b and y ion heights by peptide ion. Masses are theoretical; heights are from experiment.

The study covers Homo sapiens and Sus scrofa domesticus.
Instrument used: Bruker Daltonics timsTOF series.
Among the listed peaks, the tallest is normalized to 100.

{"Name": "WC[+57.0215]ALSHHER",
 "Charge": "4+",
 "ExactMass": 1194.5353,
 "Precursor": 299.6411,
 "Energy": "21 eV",
 "Mz": [289.643,304.162,333.159,347.117,425.220,441.220,578.279,665.311,778.395],
 "rel": [32,21,32,26,28,100,21,27,14],
 "label": ["y4++","y2+","y5++","b2+","y7++","y3+","y4+","y5+","y6+"]}

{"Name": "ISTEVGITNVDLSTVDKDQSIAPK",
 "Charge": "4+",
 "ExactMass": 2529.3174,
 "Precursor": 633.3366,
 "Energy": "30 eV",
 "Mz": [244.166,315.203,431.214,515.319,530.282,550.801,587.304,601.325,643.377,644.841,700.388,701.383,758.404,758.896,801.435,808.430,865.452,915.478,915.976,1001.029,1001.526,1129.573,1288.674],
 "rel": [62,24,85,54,51,78,39,66,41,100,41,90,26,59,87,46,47,10,38,50,58,49,9],
 "label": ["y2+","y3+","b4+","y5+","b5+","y10++","b6+","y11++","y6+","y12++","b7+","y13++","y7+","y14++","b8+","y15++","y16++","b9+","y17++","y19++","y9+","b11+","y12+"]}

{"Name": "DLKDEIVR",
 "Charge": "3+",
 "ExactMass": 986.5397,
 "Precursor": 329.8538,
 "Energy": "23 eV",
 "Mz": [274.187,387.271,472.240,516.314,601.283,631.341,759.436],
 "rel": [100,55,39,64,62,74,39],
 "label": ["y2+","y3+","b4+","y4+","b5+","y5+","y6+"]}

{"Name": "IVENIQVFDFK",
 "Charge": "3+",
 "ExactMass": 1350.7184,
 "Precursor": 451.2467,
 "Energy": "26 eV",
 "Mz": [213.160,294.181,342.202,409.208,456.245,556.277,569.329,655.345,697.388,783.404,1139.573],
 "rel": [51,61,25,32,42,52,16,100,24,30,12],
 "label": ["b2+","y2+","b3+","y3+","b4+","y4+","b5+","y5+","b6+","y6+","y9+"]}

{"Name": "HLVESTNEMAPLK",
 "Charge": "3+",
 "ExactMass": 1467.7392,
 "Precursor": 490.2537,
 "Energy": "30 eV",
 "Mz": [357.250,428.287,479.261,559.327,688.370,1041.467],
 "rel": [36,38,59,52,55,100],
 "label": ["y3+","y4+","b4+","y5+","y6+","b9+"]}

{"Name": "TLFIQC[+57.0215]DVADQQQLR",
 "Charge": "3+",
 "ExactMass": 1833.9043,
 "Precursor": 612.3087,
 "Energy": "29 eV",
 "Mz": [362.207,394.206,416.262,475.292,544.320,603.350,672.379,680.817,763.381,787.406,858.443,878.408,957.511,977.476,1072.538],
 "rel": [42,93,55,53,53,77,73,52,56,100,39,54,76,50,90],
 "label": ["b3+","y6++","y3+","b4+","y4+","b5+","y5+","y11++","b6+","y6+","y7+","b7+","y8+","b8+","y9+"]}